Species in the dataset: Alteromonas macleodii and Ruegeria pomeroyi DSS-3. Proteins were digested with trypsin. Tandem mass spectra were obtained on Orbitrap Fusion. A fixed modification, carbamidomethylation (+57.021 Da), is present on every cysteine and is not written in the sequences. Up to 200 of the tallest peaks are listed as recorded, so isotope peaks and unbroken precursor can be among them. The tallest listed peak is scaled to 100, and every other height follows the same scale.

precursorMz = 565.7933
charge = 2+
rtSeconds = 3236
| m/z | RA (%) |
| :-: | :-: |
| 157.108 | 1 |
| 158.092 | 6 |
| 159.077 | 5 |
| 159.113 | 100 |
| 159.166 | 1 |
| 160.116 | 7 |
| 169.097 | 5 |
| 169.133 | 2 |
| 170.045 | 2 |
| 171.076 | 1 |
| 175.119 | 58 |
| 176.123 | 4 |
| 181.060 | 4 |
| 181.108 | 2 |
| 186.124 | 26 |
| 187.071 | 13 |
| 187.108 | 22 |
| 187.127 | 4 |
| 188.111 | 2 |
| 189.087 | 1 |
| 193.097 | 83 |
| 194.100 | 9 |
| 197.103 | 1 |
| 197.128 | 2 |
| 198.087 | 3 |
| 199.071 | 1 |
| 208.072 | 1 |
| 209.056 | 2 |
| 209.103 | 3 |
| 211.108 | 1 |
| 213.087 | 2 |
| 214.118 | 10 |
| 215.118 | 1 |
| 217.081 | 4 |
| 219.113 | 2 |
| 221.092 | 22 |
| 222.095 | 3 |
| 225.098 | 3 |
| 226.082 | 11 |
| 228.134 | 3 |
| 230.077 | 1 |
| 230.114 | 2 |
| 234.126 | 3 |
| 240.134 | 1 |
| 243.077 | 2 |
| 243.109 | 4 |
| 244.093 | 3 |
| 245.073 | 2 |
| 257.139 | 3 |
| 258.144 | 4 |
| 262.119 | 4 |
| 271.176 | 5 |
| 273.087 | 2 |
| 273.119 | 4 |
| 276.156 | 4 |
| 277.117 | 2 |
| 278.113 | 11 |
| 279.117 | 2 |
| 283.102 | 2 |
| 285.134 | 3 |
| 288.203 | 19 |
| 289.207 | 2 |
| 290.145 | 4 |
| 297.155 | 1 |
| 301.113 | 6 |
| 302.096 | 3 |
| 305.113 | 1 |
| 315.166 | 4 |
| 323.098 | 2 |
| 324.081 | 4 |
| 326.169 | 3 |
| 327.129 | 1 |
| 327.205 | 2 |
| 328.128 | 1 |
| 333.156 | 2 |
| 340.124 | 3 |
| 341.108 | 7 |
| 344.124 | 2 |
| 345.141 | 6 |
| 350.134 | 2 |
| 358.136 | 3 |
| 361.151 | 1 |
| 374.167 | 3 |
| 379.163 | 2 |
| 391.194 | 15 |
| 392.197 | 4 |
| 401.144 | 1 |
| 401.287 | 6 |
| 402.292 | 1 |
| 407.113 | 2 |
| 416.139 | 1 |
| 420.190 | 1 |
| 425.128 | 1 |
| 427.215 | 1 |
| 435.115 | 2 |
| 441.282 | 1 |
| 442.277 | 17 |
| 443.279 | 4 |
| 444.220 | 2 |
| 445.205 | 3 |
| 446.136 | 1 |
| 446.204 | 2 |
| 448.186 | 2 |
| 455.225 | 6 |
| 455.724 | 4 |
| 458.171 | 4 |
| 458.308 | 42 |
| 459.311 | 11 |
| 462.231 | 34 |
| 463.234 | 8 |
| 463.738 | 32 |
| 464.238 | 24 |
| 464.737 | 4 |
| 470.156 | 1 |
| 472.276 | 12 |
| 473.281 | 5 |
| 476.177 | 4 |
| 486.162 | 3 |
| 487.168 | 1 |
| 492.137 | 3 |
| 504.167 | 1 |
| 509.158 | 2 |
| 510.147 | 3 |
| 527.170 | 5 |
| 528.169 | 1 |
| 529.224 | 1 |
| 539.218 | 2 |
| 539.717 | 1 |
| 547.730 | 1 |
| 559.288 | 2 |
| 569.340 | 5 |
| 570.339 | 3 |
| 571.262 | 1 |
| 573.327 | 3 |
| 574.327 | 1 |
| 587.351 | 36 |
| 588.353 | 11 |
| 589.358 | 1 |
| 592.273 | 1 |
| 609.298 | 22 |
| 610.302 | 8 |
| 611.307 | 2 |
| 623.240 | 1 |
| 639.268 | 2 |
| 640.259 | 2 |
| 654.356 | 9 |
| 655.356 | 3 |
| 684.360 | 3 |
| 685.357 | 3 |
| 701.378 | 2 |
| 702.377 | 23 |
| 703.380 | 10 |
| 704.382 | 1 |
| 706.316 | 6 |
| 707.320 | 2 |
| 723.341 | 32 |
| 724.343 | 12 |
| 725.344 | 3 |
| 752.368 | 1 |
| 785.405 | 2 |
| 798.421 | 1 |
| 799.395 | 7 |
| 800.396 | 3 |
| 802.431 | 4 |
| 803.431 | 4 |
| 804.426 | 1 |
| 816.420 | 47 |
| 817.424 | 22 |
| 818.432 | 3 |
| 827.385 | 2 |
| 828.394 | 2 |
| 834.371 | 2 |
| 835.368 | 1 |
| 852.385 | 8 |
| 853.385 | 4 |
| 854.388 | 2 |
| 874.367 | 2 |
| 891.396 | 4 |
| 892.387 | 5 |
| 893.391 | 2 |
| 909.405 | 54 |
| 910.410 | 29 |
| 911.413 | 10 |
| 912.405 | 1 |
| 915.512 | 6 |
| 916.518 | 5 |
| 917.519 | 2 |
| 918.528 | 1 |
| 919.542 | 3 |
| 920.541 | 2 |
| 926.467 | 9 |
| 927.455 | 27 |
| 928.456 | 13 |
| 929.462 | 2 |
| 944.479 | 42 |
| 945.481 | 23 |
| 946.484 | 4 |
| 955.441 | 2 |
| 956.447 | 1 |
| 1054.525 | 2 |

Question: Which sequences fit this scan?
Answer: SVQNDEGLIR
Chance of being right: 0.99

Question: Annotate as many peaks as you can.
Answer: 159.113 is a2; 175.119 is y1; 816.420 is y7; 944.479 is y8; 458.308 is y4; 587.351 is y5; 463.738 is y8-H2O^2; 927.455 is y8-NH3; 464.238 is y8-H2O^2+i; 945.481 is y8+i; 702.377 is y6; 817.424 is y7+i; 187.108 is b2; 288.203 is y2; 928.456 is y8-NH3+i; 187.071 is internal EG; 588.353 is y5+i; 459.311 is y4+i; 703.380 is y6+i; 926.467 is y8-H2O; 799.395 is y7-NH3; 160.116 is a2+i; 158.092 is y1-NH3; 401.287 is y3; 569.340 is y5-H2O; 159.077 is internal EG-CO; 271.176 is y2-NH3; 169.097 is b2-H2O; 946.484 is y8+2i; 315.166 is b3; 464.737 is y8-H2O^2+2i; 176.123 is y1+i; 243.109 is internal QN; 800.396 is y7-NH3+i; 818.432 is y7+2i; 228.134 is internal VQ; 302.096 is internal DEG; 570.339 is y5-H2O+i; 684.360 is y6-H2O; 358.136 is internal QND; 289.207 is y2+i; 929.462 is y8-NH3+2i; 188.111 is b2+i; 416.139 is internal NDEG; 704.382 is y6+2i; 441.282 is y4-NH3; 297.155 is b3-H2O; 402.292 is y3+i; 230.077 is internal ND; 157.108 is y1-H2O; 589.358 is y5+2i
Probable co-eluting peptide: GYGENFATDR [z=2] - 221.092 is b2; 278.113 is b3; 290.145 is y2; 391.194 is y3; 462.231 is y4; 609.298 is y5; 723.341 is y6; 852.385 is y7; 909.405 is y8